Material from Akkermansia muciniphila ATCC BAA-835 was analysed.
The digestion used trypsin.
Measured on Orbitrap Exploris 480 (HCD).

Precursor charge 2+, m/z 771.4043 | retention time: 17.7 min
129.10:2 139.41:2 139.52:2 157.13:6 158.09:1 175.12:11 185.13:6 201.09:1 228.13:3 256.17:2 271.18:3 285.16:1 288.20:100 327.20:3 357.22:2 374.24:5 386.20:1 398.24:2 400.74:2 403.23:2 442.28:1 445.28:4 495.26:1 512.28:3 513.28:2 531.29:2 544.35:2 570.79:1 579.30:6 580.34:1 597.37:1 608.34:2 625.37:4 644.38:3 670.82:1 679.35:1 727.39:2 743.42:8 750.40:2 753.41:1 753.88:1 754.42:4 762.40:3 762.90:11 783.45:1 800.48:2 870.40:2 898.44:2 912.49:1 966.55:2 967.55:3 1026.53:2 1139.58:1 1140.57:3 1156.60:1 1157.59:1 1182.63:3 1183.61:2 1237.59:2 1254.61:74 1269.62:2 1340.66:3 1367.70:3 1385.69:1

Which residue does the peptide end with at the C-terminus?
R, that is, arginine.

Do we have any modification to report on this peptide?
No reportable modification.

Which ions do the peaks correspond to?
175.12 -> y1 +R, 288.20 -> y2 +L, 403.23 -> y3 +D, 531.29 -> y4 +Q, 644.38 -> y5 +L, 800.48 -> y6 +R, 400.74 -> y6(2+), 1157.59 -> y9 +NNE, 579.30 -> y9(2+), 679.35 -> y11(2+) +AE, 185.13 -> b2 +AL, 256.17 -> b3 +A, 898.44 -> b8, 1139.58 -> b10 +LQ, 1254.61 -> b11 +D, 1367.70 -> b12 +L, 158.09 -> y1-NH3, 271.18 -> y2-NH3, 386.20 -> y3-NH3, 513.28 -> y4-H2O, 783.45 -> y6-NH3, 912.49 -> y7-NH3, 1026.53 -> y8-NH3, 1140.57 -> y9-NH3, 570.79 -> y9-NH3(2+), 1269.62 -> y10-NH3, 1340.66 -> y11-NH3, 670.82 -> y11-NH3(2+), 1237.59 -> b11-NH3, 157.13 -> a2, 762.40 -> precursor-H2O(2+), 762.90 -> precursor-NH3(2+), 201.09 -> int AE

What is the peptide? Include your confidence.
ALAENNERLQDLR (prob. 99%)

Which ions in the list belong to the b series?
b2, b3, b8, b10, b11 and b12.